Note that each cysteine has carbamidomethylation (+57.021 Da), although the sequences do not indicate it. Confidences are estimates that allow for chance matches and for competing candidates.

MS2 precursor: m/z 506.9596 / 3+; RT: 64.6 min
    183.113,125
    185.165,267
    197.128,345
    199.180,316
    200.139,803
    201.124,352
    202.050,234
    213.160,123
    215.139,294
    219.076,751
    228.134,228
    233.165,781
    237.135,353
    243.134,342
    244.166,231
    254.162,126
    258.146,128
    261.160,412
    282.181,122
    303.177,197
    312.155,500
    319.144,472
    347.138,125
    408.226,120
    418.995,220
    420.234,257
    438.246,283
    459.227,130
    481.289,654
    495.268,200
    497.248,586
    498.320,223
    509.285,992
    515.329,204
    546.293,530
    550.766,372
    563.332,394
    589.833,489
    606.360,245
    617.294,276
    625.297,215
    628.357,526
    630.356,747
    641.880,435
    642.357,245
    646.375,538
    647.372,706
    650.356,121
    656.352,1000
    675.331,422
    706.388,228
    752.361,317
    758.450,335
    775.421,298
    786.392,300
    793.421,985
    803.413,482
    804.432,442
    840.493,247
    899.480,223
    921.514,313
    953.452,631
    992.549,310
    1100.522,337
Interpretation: NLLSVAYKN(deam)VIGAR
Probability: 0.99
PTMs: deamidation on N9
Formula: C68H115N19O20
Monoisotopic mass: 1517.8566 Da
Share of listed intensity explained: 19%
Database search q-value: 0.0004
Taxon: Homo sapiens
Observed mass: 1517.857 Da
Fragment matches: 200.139 a2; 630.356 y6; 646.375 y12²⁺; 628.357 b12-H2O²⁺; 589.833 y11²⁺; 758.450 y7; 921.514 y8; 992.549 y9; 228.134 b2; 515.329 y5; 303.177 y3

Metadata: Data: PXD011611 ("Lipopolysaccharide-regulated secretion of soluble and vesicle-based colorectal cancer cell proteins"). The sample analysed here came from Homo sapiens. Recorded for this sample: health: colorectal cancer. The protease used was trypsin. Fragment spectra were generated by HCD and measured on Q Exactive.